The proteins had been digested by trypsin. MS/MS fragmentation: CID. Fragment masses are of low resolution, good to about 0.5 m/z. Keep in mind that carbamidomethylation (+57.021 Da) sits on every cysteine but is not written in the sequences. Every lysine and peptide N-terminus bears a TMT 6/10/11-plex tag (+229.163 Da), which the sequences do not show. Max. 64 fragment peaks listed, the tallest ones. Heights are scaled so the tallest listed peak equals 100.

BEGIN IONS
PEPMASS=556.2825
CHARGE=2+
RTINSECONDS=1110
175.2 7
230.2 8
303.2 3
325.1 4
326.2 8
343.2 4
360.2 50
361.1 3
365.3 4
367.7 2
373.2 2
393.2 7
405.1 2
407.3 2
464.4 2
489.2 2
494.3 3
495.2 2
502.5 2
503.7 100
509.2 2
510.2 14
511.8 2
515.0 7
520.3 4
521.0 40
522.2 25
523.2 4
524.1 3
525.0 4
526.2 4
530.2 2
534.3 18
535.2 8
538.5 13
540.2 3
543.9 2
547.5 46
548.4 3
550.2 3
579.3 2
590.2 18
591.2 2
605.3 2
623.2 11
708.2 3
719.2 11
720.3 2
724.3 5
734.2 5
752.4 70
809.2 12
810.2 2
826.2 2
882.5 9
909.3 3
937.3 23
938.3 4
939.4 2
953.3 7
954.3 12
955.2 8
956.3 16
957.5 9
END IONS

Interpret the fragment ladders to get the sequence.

The 2+ precursor at m/z 556.2825 corresponds to a neutral mass of 1110.550 Da.

y ions read from the C-terminal end; the starting point is water plus a proton (19.018):
y1 175.2: +156.2 = R
y2 303.2: +128.0 = Q
y 489.2: +186.0 = tentatively W, or A + D, or E + G, or S + V, order unknown
y 590.2: +101.0 = T
y 719.2: +129.0 = E
Delta (MH+ - last y): 392.4 = Y with the terminal +229.16

b ions: N-terminus first, starting mass one proton (1.007):
b1 393.2: +392.2 = Y with the terminal +229.16
b3 623.2: +230.0 = tentatively D + D, or E + T, or M + V, order unknown
b4 752.4: +129.2 = E
b5 809.2: +56.8 = G
b6 937.3: +128.1 = Q
Whole peptide (MH+, less water) minus the last b ion: 156.2 = R

YETEGQR matches; calculated mass 1110.551 Da.

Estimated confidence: 99%
Marked peaks: 175.2 y1, 303.2 y2, 360.2 y3 or y6(2+), 365.3 a1, 393.2 b1, 489.2 y4, 494.3 a2, 547.5 prec-18(2+), 590.2 y5, 591.2 y5 iso1, 605.3 b3-18, 623.2 b3, 719.2 y6, 720.3 y6 iso1, 724.3 a4, 734.2 b4-18, 752.4 b4, 809.2 b5, 810.2 b5 iso1, 937.3 b6, 938.3 b6 iso1